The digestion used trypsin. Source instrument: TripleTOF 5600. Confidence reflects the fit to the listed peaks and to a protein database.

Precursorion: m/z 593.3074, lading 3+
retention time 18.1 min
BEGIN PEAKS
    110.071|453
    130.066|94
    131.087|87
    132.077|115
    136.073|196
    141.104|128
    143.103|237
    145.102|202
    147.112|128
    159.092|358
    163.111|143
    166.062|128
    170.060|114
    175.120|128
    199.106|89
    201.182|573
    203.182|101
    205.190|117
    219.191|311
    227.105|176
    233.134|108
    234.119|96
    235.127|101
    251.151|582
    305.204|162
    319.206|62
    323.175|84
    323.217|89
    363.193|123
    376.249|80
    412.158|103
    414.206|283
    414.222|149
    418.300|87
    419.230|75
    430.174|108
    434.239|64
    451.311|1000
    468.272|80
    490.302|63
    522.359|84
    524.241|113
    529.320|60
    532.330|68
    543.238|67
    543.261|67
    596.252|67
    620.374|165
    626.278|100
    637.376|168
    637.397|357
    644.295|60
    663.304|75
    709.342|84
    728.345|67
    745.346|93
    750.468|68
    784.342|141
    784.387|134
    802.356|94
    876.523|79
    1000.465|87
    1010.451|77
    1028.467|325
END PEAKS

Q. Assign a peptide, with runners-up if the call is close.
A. IHYETTGPEIWK(+304.21) (confidence 99%)

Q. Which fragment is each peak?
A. 451.311 y1; 637.397 y2; 319.206 y2(2+); 750.468 y3; 251.151 b2; 414.206 b3; 543.261 b4; 644.295 b5; 745.346 b6; 802.356 b7; 1028.467 b9; 620.374 y2-NH3; 233.134 b2-H2O; 626.278 b5-H2O; 784.342 b7-H2O; 1010.451 b9-H2O; 1000.465 a9; 199.106 int PE-CO; 227.105 int PE; 412.158 int HYE-H2O; 430.174 int HYE; 110.071 immonium H; 136.073 immonium Y; 159.092 immonium W

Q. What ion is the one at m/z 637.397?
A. The ion at m/z 637.397 is y2, corresponding to the last 2 residues (WK), charge 1+.

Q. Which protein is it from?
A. Cysteine synthase (Ahy_A05g024973, A0A445D7C3), residues 159 to 170; it is shared, with other genes numbering 3.

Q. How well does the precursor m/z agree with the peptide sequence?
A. The calculated value is m/z 593.3191, and the resulting error is -19.6 ppm.

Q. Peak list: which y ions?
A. y1, y2 and y3.